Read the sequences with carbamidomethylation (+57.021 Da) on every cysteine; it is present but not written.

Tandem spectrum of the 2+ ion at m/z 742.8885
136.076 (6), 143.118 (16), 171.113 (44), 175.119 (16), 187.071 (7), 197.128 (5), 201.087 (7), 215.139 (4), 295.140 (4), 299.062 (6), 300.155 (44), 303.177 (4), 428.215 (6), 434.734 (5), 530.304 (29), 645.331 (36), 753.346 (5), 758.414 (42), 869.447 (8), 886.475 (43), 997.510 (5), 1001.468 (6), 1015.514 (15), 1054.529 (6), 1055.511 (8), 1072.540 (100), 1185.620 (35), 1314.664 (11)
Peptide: VAELGEQIDNLQR
Confidence: near certain
Modifications: none
Theoretical neutral mass: 1483.7631 Da
Mass error: -0.4 ppm
Cleavages seen: 10 of 12
Stretches of unproven order: V1-A2, N10-L11
Identified fragments: 143.118 -> a(2), 171.113 -> b(2), 175.119 -> y(1), 187.071 -> internal GE, 201.087 -> internal AE, 300.155 -> b(3), 303.177 -> y(2), 428.215 -> internal LGEQ, 434.734 -> y(7)-H2O++, 530.304 -> y(4), 645.331 -> y(5), 758.414 -> y(6), 869.447 -> y(7)-NH3, 886.475 -> y(7), 997.510 -> y(8)-H2O, 1015.514 -> y(8), 1054.529 -> y(9)-H2O, 1055.511 -> y(9)-NH3, 1072.540 -> y(9), 1185.620 -> y(10), 1314.664 -> y(11)

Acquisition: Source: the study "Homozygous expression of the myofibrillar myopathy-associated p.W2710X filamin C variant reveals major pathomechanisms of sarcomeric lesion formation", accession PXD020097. The sample was obtained from Mus musculus. Experimental condition: material: soleus muscle fiber sarcoplasm, laser-microdissected; extract: tryptic digest. Protease: trypsin. Mass spectrometer used: Q Exactive.